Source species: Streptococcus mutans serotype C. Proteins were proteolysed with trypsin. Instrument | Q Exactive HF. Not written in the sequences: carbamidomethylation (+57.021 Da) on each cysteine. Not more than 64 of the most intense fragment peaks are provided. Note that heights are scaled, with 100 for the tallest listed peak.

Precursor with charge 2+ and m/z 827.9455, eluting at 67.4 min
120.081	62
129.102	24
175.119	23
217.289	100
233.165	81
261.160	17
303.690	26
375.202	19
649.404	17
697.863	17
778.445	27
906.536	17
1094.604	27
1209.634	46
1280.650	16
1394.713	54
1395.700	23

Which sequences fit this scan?
1. FINADSTKEILFTR (confidence 0.99)

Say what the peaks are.
233.165 -> a2, 120.081 -> imm F, 1394.713 -> y12, 1209.634 -> y10, 1094.604 -> y9, 778.445 -> y6, 175.119 -> y1, 375.202 -> b3, 649.404 -> y5, 261.160 -> b2, 697.863 -> y12++, 906.536 -> y7

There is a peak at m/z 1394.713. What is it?
m/z 1394.713 is assigned as y12, that is, the last 12 residues (NADSTKEILFTR), charge 1+.

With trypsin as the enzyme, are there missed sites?
Cleavage was missed after K8, for a total of 1.

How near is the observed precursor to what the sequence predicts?
With a calculated m/z of 827.9436, the error comes to +2.3 ppm.

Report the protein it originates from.
Cysteine desulfurase (IGS65_006575, A0AAX1K0X7), residues 79 to 92.